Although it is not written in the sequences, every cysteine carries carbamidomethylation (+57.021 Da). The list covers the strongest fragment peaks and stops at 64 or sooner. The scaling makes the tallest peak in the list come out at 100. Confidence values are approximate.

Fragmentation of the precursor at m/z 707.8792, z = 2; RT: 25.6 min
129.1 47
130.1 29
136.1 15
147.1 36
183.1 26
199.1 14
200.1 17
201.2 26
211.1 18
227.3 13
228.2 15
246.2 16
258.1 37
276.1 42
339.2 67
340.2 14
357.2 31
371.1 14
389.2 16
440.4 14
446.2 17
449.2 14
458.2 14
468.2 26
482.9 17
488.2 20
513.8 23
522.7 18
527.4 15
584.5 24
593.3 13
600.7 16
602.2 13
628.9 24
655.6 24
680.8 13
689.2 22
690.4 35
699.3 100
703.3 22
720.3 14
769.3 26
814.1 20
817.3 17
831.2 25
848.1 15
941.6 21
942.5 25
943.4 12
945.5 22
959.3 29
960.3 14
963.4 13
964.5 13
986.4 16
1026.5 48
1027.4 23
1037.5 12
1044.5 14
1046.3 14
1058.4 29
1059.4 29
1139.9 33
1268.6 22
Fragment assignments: y1 +K at 147.1, y2 +E at 276.1, y3 +I at 389.2, b4 at 527.4, b6 +LE at 769.3, b8 +QE at 1026.5, b10 +IE at 1268.6, y1-H2O at 129.1, y2-H2O at 258.1, parent-H2O²⁺ at 699.3, b8 13C at 1027.4
Candidate peptides:
1. QRLELEQEIEK	high
Calculated mass: 1413.7464 Da
Error: -1.8 ppm
Intensity explained: 28%
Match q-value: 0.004
Protein: Ninein (NIN, Q8N4C6)
Protein positions: 451-461
Species: Homo sapiens
Observed mass: 1413.744 Da

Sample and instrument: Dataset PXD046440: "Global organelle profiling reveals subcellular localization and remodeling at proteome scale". Species listed for the study: Homo sapiens and Human coronavirus OC43. Experimental condition: strain: HEK293; material: cells. Cleavage enzyme: trypsin. Data were collected with HCD fragmentation on Orbitrap Fusion Lumos. The fragment scans are low resolution (about ±0.5 m/z).